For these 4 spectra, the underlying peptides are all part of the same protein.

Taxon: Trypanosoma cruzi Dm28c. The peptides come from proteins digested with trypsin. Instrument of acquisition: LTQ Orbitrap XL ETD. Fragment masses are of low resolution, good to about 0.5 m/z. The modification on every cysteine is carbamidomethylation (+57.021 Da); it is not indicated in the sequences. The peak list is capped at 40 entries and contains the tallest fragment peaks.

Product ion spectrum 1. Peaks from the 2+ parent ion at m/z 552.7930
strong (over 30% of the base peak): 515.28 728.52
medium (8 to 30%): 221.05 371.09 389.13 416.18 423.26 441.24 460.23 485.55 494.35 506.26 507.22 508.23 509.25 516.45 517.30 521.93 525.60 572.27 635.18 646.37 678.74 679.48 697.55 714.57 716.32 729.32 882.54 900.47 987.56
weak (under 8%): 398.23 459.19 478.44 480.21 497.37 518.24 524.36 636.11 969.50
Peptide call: EVETIGSLASV
Confidence: secure
Close rivals: none found
Fragment assignments:
- 389.13: y4
- 646.37: y7
- 459.19: b4
- 572.27: b5
- 716.32: b7
- 900.47: b9
- 987.56: b10
- 515.28: y6-H2O
- 441.24: b4-H2O
- 882.54: b9-H2O
- 969.50: b10-H2O
- 516.45: y6-H2O iso1

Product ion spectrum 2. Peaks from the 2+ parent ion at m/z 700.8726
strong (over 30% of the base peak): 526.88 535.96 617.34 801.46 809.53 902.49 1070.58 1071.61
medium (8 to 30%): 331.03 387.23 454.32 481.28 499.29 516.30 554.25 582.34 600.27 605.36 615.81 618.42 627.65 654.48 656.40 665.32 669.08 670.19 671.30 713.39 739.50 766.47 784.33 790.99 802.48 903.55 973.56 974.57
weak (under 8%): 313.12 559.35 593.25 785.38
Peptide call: AGSDPATLATELVR
Confidence: secure
Close rivals: none found
Fragment assignments:
- 387.23: y3
- 516.30: y4
- 617.34: y5
- 801.46: y7
- 902.49: y8
- 973.56: y9
- 1070.58: y10
- 535.96: y10^2
- 593.25: y11^2
- 665.32: y13^2
- 331.03: b4
- 600.27: b7
- 713.39: b8
- 784.33: b9
- 671.30: y6-NH3
- 526.88: y10-H2O^2
- 313.12: b4-H2O
- 481.28: b6-H2O
- 499.29: b6 or y4-NH3
- 618.42: y5 iso1
- 785.38: b9 iso1
- 802.48: y7 iso1
- 903.55: y8 iso1
- 974.57: y9 iso1
- 1071.61: y10 iso1

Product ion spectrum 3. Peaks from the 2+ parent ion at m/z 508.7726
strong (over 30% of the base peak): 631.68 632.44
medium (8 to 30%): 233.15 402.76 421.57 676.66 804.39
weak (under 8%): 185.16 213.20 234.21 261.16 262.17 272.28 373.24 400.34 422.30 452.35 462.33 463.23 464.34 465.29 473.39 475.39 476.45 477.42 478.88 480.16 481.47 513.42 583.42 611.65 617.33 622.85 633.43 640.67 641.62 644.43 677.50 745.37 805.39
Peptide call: IVCMLQPR
Confidence: secure
Close rivals: none found
Fragment assignments:
- 272.28: y2
- 400.34: y3
- 513.42: y4
- 644.43: y5
- 804.39: y6
- 402.76: y6^2
- 213.20: b2
- 373.24: b3
- 617.33: b5
- 745.37: b6
- 805.39: y6 iso1

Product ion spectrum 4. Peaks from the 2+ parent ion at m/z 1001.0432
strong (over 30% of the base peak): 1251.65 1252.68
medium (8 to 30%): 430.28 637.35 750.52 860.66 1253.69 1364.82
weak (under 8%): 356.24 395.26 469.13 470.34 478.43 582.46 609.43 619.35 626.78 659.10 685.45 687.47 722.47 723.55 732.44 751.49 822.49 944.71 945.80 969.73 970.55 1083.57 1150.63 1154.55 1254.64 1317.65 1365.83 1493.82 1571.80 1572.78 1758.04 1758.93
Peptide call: LPAPEELPGQGNIGVVWPK
Confidence: secure
Close rivals: none found
Fragment assignments:
- 430.28: y3
- 685.45: y6
- 969.73: y9
- 1154.55: y11
- 1251.65: y12
- 1364.82: y13
- 1493.82: y14
- 860.66: y16^2
- 944.71: y18^2
- 637.35: b6
- 750.52: b7
- 1571.80: b16
- 1758.04: b17
- 619.35: b6-H2O
- 732.44: b7-H2O
- 609.43: a6
- 722.47: a7
- 751.49: b7 iso1
- 970.55: y9 iso1
- 1252.68: y12 iso1
- 1365.83: y13 iso1
- 1572.78: b16 iso1
- 1758.93: b17 iso1

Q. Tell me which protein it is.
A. Uncharacterized protein (TCDM_03880, V5BMN4).

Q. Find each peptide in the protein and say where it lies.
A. IVCMLQPR (165-172), AGSDPATLATELVR (283-296), LPAPEELPGQGNIGVVWPK (297-315), EVETIGSLASV (362-372).

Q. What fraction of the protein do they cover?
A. 14% coverage, from 52 of 372 residues.